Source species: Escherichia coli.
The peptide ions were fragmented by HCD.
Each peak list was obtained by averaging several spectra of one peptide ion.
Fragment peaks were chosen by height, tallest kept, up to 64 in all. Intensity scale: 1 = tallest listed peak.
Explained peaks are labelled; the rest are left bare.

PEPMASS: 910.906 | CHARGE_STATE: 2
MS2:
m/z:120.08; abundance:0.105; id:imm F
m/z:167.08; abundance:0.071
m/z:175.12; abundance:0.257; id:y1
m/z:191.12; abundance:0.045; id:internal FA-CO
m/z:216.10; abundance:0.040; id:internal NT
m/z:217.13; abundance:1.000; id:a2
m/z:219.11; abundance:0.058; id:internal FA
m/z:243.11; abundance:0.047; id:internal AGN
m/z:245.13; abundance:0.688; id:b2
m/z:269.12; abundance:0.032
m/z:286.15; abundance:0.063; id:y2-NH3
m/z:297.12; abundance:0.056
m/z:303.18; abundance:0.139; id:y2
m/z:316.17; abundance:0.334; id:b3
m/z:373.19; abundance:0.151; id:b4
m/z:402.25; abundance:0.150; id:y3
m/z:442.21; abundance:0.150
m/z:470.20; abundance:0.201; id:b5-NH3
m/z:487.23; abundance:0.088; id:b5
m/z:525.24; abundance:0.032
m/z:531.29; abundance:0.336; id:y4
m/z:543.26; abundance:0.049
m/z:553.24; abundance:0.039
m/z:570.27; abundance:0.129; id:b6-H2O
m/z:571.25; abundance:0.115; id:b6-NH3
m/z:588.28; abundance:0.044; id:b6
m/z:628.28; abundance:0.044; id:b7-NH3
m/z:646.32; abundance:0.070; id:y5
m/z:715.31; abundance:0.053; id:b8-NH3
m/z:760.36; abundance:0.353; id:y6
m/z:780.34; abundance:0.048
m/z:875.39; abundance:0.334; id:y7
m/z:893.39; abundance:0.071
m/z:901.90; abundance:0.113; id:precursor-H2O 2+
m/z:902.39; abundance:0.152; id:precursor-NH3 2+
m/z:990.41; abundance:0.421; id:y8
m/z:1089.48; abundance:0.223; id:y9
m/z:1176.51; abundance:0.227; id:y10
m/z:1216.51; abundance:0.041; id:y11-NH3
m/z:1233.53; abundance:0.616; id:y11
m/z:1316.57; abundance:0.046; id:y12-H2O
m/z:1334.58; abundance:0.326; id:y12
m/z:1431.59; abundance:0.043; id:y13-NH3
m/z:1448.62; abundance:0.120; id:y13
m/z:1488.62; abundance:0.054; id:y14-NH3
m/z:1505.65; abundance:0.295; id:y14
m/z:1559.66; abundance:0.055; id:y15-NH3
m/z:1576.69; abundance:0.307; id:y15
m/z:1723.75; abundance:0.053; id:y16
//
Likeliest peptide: PFAGNTGSVDDNDEVQR, probability 0.99
Mods: none
Chemical formula: C74H113N23O31
Calculated monoisotopic mass: 1819.7973 Da
Explained intensity: 94%
Residues the ladder does not order: none